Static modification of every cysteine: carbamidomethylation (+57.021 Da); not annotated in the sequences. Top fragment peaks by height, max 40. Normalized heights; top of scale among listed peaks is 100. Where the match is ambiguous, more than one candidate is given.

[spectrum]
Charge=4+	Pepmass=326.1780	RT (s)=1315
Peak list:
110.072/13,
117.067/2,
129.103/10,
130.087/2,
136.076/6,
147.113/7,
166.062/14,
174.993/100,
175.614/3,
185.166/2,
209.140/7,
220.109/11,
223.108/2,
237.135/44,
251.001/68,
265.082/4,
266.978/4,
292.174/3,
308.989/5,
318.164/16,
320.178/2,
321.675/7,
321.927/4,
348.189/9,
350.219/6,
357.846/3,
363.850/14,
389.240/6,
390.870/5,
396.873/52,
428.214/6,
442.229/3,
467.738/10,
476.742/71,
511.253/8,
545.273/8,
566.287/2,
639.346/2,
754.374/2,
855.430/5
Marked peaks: 476.742 (y8^2), 396.873 (y10^3), 237.135 (internal VH), 318.164 (y8^3), 363.850 (y9^3), 110.072 (imm(H)), 467.738 (y8-H2O^2), 129.103 (y1-H2O), 348.189 (y3), 511.253 (y4), 545.273 (y9^2), 209.140 (internal VH-CO), 321.675 (precursor-H2O^4), 147.113 (y1), 428.214 (y7^2), 136.076 (imm(Y)), 350.219 (b3), 855.430 (y7), 321.927 (precursor-H2O^4 13C), 442.229 (internal PTDK), 175.614 (b3^2), 754.374 (y6), 320.178 (y5^2), 639.346 (y5), 185.166 (a2), 130.087 (y1-NH3)
Possible peptides:
  LVHPTDKYSNK (confident, 99%)
Modified residues: none
Elemental formula: C58H92N16O18
Monoisotopic mass: 1300.6776 Da
Precursor error: +4.1 ppm
Source protein: Cytoplasmic FMR1-interacting protein 1 (CYFIP1, Q7L576)
Protein's organism: Homo sapiens

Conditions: The biological source of the sample is Homo sapiens. Protein digestion was performed with trypsin. Precursors were fragmented using HCD.